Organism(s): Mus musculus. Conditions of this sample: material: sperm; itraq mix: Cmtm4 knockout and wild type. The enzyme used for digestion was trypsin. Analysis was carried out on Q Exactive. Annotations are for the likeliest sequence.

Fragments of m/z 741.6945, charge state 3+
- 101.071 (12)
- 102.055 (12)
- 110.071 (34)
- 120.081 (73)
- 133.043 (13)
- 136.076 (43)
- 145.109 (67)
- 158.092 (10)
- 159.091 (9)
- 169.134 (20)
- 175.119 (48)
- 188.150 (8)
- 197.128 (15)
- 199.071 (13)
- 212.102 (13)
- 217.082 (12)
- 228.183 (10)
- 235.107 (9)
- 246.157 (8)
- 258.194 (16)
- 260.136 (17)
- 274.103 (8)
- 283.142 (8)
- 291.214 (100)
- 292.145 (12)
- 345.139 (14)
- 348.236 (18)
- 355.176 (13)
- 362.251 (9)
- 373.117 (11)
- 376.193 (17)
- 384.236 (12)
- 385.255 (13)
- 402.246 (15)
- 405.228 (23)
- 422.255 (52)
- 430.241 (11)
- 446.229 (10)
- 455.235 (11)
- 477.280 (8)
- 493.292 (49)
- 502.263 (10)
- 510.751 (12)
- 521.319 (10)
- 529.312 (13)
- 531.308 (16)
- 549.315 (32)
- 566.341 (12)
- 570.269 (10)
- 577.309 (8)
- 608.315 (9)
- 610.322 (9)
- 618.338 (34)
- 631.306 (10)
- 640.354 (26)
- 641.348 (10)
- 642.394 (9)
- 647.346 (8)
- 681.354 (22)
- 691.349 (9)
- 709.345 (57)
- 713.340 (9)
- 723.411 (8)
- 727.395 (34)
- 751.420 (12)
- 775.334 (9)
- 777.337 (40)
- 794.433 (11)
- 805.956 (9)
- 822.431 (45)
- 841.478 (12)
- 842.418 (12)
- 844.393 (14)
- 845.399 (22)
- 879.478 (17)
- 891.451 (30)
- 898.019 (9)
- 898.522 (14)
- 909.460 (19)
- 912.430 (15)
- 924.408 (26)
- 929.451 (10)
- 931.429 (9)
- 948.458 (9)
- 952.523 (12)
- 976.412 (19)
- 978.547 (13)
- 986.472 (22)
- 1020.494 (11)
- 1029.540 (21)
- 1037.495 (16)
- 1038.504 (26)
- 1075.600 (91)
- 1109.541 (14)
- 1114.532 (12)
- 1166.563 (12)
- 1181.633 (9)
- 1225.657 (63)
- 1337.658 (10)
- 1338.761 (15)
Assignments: y1 291.214, y2 422.255, y3 493.292, y4 640.354, y5 727.395, y6 842.418, y7 929.451, y8 986.472, y10 1114.532, b1 258.194, b3 402.246, b4 549.315, b5 709.345, b6 822.431, b7 909.460, b8 1038.504, b9 1109.541, b10 1166.563, y2-17 405.228, y7-17 912.430, b3-18 384.236, b4-18 531.308, b7-18 891.451, b8-18 1020.494, a4 521.319, a5 681.354, a6 794.433, int SEAG 345.139, imm E 102.055, imm F 120.081, imm C(cam) 133.043, cleaved tag 145.109
First choice: (itraq4)-LGSFC(cam)LSEAGAGSDSFAMK(itraq4)
Estimated confidence: very high, 99%
Runners-up: none found
Modifications: an iTRAQ 4-plex tag on the N-terminus, carbamidomethylation on C5 and an iTRAQ 4-plex tag on K19; Formula: C90[13C]6H151N23[15N]2O31S2; Theoretical neutral mass: 2222.0591 Da; Precursor error: +1.1 ppm; Intensity explained: 45%; Organism: Mus musculus; Stretches of unproven order: G2-S3